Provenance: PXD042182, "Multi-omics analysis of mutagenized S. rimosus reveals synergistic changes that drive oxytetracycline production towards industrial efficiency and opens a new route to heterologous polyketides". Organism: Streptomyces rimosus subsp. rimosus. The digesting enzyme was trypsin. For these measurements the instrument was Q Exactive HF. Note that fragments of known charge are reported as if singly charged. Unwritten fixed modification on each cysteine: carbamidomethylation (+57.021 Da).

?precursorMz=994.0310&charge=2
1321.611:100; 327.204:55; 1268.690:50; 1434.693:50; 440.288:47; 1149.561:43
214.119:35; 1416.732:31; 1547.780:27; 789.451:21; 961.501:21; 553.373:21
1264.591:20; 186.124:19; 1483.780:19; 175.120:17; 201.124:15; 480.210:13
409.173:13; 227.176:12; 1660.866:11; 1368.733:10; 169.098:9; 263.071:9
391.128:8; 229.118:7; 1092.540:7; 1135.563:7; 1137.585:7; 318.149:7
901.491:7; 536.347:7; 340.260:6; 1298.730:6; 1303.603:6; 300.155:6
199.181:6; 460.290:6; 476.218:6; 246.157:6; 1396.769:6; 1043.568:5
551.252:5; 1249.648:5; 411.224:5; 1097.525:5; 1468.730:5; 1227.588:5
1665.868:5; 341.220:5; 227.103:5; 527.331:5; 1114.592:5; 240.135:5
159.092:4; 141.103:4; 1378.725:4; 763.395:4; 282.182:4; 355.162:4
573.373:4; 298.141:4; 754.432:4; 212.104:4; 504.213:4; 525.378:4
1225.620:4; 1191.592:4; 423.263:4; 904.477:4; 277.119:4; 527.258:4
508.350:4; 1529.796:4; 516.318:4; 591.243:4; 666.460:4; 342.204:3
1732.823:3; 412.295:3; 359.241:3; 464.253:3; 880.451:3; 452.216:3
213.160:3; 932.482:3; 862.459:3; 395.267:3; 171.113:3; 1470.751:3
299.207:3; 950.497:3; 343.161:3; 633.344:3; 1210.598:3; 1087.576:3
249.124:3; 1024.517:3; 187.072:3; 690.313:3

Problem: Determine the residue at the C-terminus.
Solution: Arginine, written R.

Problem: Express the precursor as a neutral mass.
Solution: 1986.047 Da; that is (m/z − 1.00728) times 2.

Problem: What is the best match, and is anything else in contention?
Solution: NVILLIGDGMGDSEITLAR
Confidence: 0.99

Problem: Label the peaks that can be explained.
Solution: 175.120: y1, 246.157: y2, 359.241: y3, 460.290: y4, 573.373: y5, 789.451: y7, 904.477: y8, 961.501: y9, 1092.540: y10, 1149.561: y11, 1264.591: y12, 1321.611: y13, 1434.693: y14, 1547.780: y15, 1660.866: y16, 214.119: b2, 327.204: b3, 440.288: b4, 553.373: b5, 666.460: b6, 1303.603: y13-H2O, 423.263: b4-NH3, 536.347: b5-NH3, 186.124: a2, 299.207: a3, 412.295: a4, 525.378: a5, 171.113: int IG, 199.181: int IL-CO, 213.160: int VI, 227.176: int IL, 340.260: int ILL, 343.161: int IGDG, 391.128: int MGDS

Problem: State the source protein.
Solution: Alkaline phosphatase (phoA2, A0ABY3Z2N8), residues 49 to 67.